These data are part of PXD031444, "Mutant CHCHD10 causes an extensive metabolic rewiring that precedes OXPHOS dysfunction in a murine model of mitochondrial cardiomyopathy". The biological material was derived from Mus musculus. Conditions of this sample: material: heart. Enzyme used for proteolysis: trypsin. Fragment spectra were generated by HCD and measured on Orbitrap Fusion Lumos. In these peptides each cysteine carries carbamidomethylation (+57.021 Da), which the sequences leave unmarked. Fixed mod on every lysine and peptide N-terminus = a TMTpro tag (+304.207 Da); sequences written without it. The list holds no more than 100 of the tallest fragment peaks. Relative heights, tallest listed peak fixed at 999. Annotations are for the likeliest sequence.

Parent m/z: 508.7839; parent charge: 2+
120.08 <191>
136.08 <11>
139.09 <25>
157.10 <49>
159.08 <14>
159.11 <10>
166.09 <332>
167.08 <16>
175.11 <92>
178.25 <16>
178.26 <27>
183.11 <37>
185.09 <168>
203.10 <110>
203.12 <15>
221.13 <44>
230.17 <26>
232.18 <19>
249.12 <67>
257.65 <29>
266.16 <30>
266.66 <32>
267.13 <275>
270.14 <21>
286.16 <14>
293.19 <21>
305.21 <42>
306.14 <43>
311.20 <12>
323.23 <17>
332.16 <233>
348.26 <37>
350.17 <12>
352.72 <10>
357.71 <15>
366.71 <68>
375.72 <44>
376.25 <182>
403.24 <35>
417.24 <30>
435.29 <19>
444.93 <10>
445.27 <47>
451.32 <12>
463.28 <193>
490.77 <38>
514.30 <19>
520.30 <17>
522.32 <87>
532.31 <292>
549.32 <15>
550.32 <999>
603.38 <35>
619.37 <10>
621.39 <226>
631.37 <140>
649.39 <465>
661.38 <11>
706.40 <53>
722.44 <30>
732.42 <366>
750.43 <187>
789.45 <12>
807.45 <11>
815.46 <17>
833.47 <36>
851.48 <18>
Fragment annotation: y1 +F at 166.09, y2 +T at 267.13, b1 +A at 376.25, b2 +S at 463.28, b3 +S at 550.32, b4 +V at 649.39, b5 +T at 750.43, b6 +T at 851.48, y2-H2O at 249.12, y3-H2O at 350.17, b2-H2O at 445.27, b3-H2O at 532.31, b4-H2O at 631.37, b5-H2O at 732.42, b6-H2O at 833.47, a1 at 348.26, a2 at 435.29, a3 at 522.32, a4 at 621.39, a5 at 722.44, int TT-CO at 175.11, int TT-H2O at 185.09, int TT at 203.10, F immonium at 120.08, intact tag at 305.21
Top candidate: ASSVTTF
Est. probability: 0.99
Runners-up: n/a
Modifications: only the fixed ones | Elemental formula: C39[13C]7H74N8[15N]2O15 | Theoretical neutral mass: 1015.5511 Da | Matched intensity: 79% | From protein: Cysteine-rich protein 2 (Crip2, Q9DCT8) | Position in protein: 113-119 | Organism: Mus musculus | Observed mass: 1015.553 Da | Cleavage: one end was not made by the enzyme